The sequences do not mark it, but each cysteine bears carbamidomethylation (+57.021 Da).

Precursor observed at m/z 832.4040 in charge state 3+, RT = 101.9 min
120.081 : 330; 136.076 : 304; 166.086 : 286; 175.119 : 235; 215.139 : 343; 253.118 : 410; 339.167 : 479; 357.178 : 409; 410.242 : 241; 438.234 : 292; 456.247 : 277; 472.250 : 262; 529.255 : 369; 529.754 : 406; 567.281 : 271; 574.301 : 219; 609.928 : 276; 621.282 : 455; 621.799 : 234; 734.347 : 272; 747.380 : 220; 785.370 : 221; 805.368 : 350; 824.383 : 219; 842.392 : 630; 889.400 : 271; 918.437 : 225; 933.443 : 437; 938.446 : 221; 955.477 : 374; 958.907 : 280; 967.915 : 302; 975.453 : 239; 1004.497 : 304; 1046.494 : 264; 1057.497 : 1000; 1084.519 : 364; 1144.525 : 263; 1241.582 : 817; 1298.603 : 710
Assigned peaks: y1 = 166.086 | y2 = 253.118 | y5 = 574.301 | y8 = 889.400 | y10 = 1057.497 | y10 2+ = 529.255 | y11 = 1144.525 | y12 = 1241.582 | y13 = 1298.603 | b3 = 357.178 | b4 = 456.247 | b7 = 785.370 | b8 = 842.392 | b9 = 955.477 | b10 = 1084.519 | b3-H2O = 339.167 | b4-H2O = 438.234 | b5-H2O = 567.281 | b8-H2O = 824.383 | b9-NH3 = 938.446 | a2 = 215.139 | imm F = 120.081 | y10 2+ iso1 = 529.754
Sequence: ELNVEAEGIEIGPSPAEADHIASF
Chance of being right: 0.99
Monoisotopic mass: 2494.1864 Da | Explained intensity: 65% | Bonds covered: 14 of 23 | Organism: Mycobacterium tuberculosis | Neutral mass: 2494.190 Da | Order taken from the database: E1-N3, E5-E7, P15-A16, E17-D19, H20-A22

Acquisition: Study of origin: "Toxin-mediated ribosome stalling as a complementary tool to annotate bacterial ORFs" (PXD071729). Species sampled: Mycobacterium tuberculosis H37Rv. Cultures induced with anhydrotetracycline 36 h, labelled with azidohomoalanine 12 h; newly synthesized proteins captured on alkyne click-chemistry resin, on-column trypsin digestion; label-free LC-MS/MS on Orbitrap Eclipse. Proteins were cut into peptides with trypsin. Run on Orbitrap Eclipse.